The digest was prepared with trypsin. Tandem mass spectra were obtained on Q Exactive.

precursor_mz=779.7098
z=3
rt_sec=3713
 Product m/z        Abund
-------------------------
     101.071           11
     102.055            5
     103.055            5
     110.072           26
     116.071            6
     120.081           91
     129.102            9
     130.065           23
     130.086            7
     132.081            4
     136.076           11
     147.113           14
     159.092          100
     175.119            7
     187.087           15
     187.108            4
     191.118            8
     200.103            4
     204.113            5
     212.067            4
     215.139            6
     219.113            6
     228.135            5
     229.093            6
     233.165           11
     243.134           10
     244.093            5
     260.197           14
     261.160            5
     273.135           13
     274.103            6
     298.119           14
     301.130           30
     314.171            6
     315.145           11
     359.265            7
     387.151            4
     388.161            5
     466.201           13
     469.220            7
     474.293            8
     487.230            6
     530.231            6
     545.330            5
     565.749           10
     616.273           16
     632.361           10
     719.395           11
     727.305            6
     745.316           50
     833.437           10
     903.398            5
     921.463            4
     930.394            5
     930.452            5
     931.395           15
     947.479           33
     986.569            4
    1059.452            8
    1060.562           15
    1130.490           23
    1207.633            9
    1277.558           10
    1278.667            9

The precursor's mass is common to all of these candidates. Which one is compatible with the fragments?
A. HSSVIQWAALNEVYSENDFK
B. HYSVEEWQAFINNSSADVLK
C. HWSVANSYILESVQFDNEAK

(B)

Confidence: confident, 99%
Marked peaks: 101.071 = immonium Q, 102.055 = immonium E, 110.072 = immonium H, 120.081 = immonium F, 129.102 = y1-18, 130.086 = y1-17, 136.076 = immonium Y, 147.113 = y1, 159.092 = immonium W, 187.108 = internal-SV, 191.118 = internal-AF-28, 200.103 = internal-QA, 219.113 = internal-AF, 228.135 = internal-IN, 229.093 = internal-NN, 233.165 = internal-FI-28, 260.197 = y2, 261.160 = internal-FI, 273.135 = a2, 274.103 = internal-SAD, 301.130 = b2, 315.145 = internal-WQ, 359.265 = y3, 388.161 = b3, 466.201 = b7^2, 469.220 = b4-18, 474.293 = y4, 487.230 = b4, 530.231 = b8^2, 545.330 = y5, 565.749 = b9^2, 616.273 = b5, 632.361 = y6, 719.395 = y7, 727.305 = b6-18, 745.316 = b6, 833.437 = y8, 903.398 = a7, 930.452 = y9-17, 931.395 = b7, 947.479 = y9, 1059.452 = b8, 1060.562 = y10, 1130.490 = b9, 1207.633 = y11, 1277.558 = b10, 1278.667 = y12